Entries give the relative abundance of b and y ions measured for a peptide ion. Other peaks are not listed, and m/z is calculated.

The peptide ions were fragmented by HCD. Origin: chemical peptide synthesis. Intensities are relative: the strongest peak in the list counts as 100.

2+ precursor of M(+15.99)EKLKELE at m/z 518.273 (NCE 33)
-----
1. 518.282,100 = y4
2. 148.060,50 = y1
3. 261.145,32 = y2
4. 444.755,25 = y7^2
5. 759.461,25 = y6
6. 631.366,22 = y5
7. 775.402,17 = b6
8. 388.205,14 = b6^2
9. 277.085,13 = b2
10. 405.180,9 = b3
11. 646.359,8 = b5
12. 380.234,7 = y6^2
13. 888.504,7 = y7
14. 323.683,2 = b5^2
15. 390.187,1 = y3
-----

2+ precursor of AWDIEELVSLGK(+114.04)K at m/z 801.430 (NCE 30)
-----
1. 1116.626,100 = y9
2. 373.151,94 = b3
3. 646.388,60 = y5
4. 987.583,55 = y8
5. 745.457,47 = y6
6. 858.541,44 = y7
7. 258.124,42 = b2
8. 1344.737,39 = y11
9. 446.272,33 = y3
10. 1229.710,24 = y10
11. 486.235,22 = b4
12. 857.404,14 = b7
13. 559.356,13 = y4
14. 147.113,12 = y1
15. 744.320,9 = b6
16. 389.251,7 = y2
17. 956.472,6 = b8
18. 672.872,3 = y11^2
19. 765.912,3 = y12^2
-----

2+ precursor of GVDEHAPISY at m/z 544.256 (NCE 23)
-----
1. 269.113,100 = y2
2. 819.400,83 = b8
3. 182.081,54 = y1
4. 906.432,31 = b9
5. 609.263,21 = b6
6. 453.719,11 = b9^2
7. 931.416,11 = y8
8. 157.097,5 = b2
9. 479.250,4 = y4
10. 538.226,4 = b5
11. 706.315,4 = b7
12. 410.203,2 = b8^2
13. 816.389,2 = y7
14. 353.661,1 = b7^2
15. 382.197,1 = y3
-----

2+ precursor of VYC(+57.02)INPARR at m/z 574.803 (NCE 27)
-----
1. 175.119,100 = y1
2. 974.488,89 = b8
3. 423.170,61 = b3
4. 443.737,47 = y7^2
5. 525.269,42 = y8^2
6. 499.310,35 = y4
7. 263.139,32 = b2
8. 613.353,31 = y5
9. 886.468,20 = y7
10. 726.437,12 = y6
11. 363.722,8 = y6^2
12. 250.159,6 = y4^2
13. 331.220,6 = y2
-----

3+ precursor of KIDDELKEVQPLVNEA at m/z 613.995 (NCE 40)
-----
1. 714.367,100 = b6
2. 599.819,65 = b10^2
3. 535.790,57 = b9^2
4. 472.240,41 = b4
5. 357.213,39 = b3
6. 601.283,37 = b5
7. 1070.573,29 = b9
8. 242.186,27 = b2
9. 486.256,24 = b8^2
10. 648.346,24 = b11^2
11. 842.462,22 = b7
12. 1198.631,22 = b10
13. 333.140,18 = y3
14. 704.888,18 = b12^2
15. 971.504,18 = b8
16. 219.098,12 = y2
17. 642.346,8 = y6
18. 545.293,4 = y5
19. 754.422,4 = b13^2
20. 432.209,2 = y4
-----

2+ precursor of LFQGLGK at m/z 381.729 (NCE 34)
-----
1. 204.134,100 = y2
2. 374.240,84 = y4
3. 649.367,62 = y6
4. 147.113,40 = y1
5. 317.218,34 = y3
6. 502.298,29 = y5
7. 261.160,12 = b2
8. 446.240,4 = b4
-----

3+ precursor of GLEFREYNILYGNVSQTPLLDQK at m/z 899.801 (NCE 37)
-----
1. 713.419,100 = y6
2. 1009.474,84 = b8
3. 1122.558,67 = b9
4. 1235.642,46 = b10
5. 390.198,44 = y3
6. 1029.557,44 = y9
7. 503.282,30 = y4
8. 814.467,30 = y7
9. 275.171,29 = y2
10. 603.325,11 = b5
11. 1398.705,11 = b11
12. 147.113,10 = y1
13. 505.241,10 = b8^2
14. 895.431,10 = b7
15. 171.113,9 = b2
16. 561.783,9 = b9^2
17. 1299.690,9 = y12
18. 732.367,8 = b6
19. 616.366,7 = y5
20. 1455.727,7 = b12
21. 1569.770,7 = b13
22. 448.219,6 = b7^2
23. 650.349,5 = y12^2
24. 942.525,5 = y8
25. 1128.626,5 = y10
26. 300.155,4 = b3
27. 834.923,4 = b14^2
28. 1462.754,4 = y13
29. 447.224,3 = b4
30. 1242.669,3 = y11
31. 618.325,2 = b10^2
-----

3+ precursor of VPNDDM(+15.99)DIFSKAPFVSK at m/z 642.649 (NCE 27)
-----
1. 865.409,100 = y15^2
2. 913.935,82 = y16^2
3. 562.329,41 = y10^2
4. 808.387,35 = y14^2
5. 577.334,29 = y5
6. 648.372,29 = y6
7. 803.288,29 = b7
8. 863.499,24 = y8
9. 1010.567,24 = y9
10. 234.145,18 = y2
11. 505.787,18 = y9^2
12. 147.113,12 = y1
13. 197.128,12 = b2
14. 432.253,12 = y8^2
15. 693.360,12 = y12^2
16. 750.874,12 = y13^2
17. 916.372,12 = b8
18. 388.737,6 = y7^2
19. 797.366,6 = b14^2
-----

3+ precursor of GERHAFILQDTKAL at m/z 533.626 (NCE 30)
-----
1. 349.672,100 = b6^2
2. 406.214,86 = b7^2
3. 698.337,59 = b6
4. 811.421,41 = b7
5. 462.756,33 = b8^2
6. 675.367,30 = y6
7. 551.268,27 = b5
8. 788.451,27 = y7
9. 547.309,23 = y5
10. 276.138,21 = b5^2
11. 584.299,20 = b10^2
12. 432.282,19 = y4
13. 203.139,13 = y2
14. 331.234,13 = y3
15. 480.231,13 = b4
16. 526.785,13 = b9^2
17. 924.505,13 = b8
18. 132.102,9 = y1
19. 394.729,9 = y7^2
20. 634.823,9 = b11^2
21. 240.619,6 = b4^2
22. 901.535,6 = y8
23. 338.187,4 = y6^2
24. 343.172,4 = b3
25. 698.870,4 = b12^2
26. 734.389,3 = b13^2
27. 1052.564,3 = b9
28. 771.425,1 = y13^2
29. 1048.604,1 = y9
30. 1167.591,1 = b10
-----

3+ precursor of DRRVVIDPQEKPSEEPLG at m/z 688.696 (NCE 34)
-----
1. 427.746,100 = b7^2
2. 286.176,25 = y3
3. 370.232,10 = b6^2
4. 854.484,9 = b7
5. 189.123,6 = y2
6. 604.823,6 = b10^2
7. 889.955,5 = b15^2
8. 668.870,3 = b11^2
9. 739.457,3 = b6
10. 313.690,2 = b5^2
11. 540.301,2 = b9^2
12. 214.622,1 = b3^2
13. 728.346,1 = y7
14. 825.434,1 = b14^2
-----

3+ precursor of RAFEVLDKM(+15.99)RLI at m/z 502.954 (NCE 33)
-----
1. 504.257,100 = b4
2. 603.325,90 = b5
3. 791.444,27 = y6
4. 831.436,21 = b7
5. 548.323,18 = y4
6. 338.712,16 = y5^2
7. 716.409,16 = b6
8. 375.214,14 = b3
9. 396.226,13 = y6^2
10. 676.417,13 = y5
11. 452.768,11 = y7^2
12. 502.302,9 = y8^2
13. 401.287,7 = y3
14. 904.528,7 = y7
15. 252.632,4 = b4^2
16. 132.102,3 = y1
17. 631.837,3 = b10^2
18. 228.146,2 = b2
19. 245.186,2 = y2
20. 302.166,2 = b5^2
21. 959.531,1 = b8
-----

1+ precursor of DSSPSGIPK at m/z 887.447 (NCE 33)
-----
1. 244.166,100 = y2
2. 531.205,29 = b6
3. 644.289,23 = b7
4. 598.356,16 = y6
5. 147.113,8 = y1
6. 772.420,6 = y8
7. 357.250,5 = y3
8. 685.388,4 = y7
9. 414.271,3 = y4
10. 290.098,2 = b3
11. 387.151,2 = b4
12. 474.183,2 = b5
-----